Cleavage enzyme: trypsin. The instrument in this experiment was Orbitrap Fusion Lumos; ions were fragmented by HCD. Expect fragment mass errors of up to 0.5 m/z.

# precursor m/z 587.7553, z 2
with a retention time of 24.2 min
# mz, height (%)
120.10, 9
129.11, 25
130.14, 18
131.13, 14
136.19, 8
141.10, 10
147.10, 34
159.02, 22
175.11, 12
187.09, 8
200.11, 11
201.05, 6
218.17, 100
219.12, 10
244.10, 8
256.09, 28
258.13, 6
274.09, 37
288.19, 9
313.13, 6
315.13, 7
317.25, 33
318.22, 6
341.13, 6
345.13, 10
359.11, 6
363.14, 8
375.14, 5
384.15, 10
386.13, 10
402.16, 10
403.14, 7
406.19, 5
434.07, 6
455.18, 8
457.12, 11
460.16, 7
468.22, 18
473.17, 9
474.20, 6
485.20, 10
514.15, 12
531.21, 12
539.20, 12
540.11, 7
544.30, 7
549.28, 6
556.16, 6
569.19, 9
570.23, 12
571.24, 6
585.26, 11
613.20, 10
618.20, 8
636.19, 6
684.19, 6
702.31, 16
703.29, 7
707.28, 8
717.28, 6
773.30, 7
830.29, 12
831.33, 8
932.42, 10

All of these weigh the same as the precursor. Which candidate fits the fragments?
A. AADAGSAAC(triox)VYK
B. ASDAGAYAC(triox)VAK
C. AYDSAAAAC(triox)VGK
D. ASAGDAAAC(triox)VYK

Answer: B
Series b and y, matched ions: 6 for A, 15 for B, 1 for C and 7 for D.

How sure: 90%
Peak annotations:
m/z 129.11: y1-18
m/z 136.19: imm. Y
m/z 141.10: b2-18
m/z 147.10: y1
m/z 159.02: b2
m/z 200.11: y2-18
m/z 218.17: y2
m/z 256.09: b3-18
m/z 274.09: b3
m/z 317.25: y3
m/z 345.13: b4
m/z 384.15: b5-18
m/z 402.16: b5
m/z 455.18: b6-18
m/z 468.22: y4
m/z 473.17: b6
m/z 539.20: y5
m/z 618.20: b7-18
m/z 636.19: b7
m/z 702.31: y6
m/z 703.29: y6 13C
m/z 707.28: b8
m/z 773.30: y7
m/z 830.29: y8
m/z 831.33: y8 13C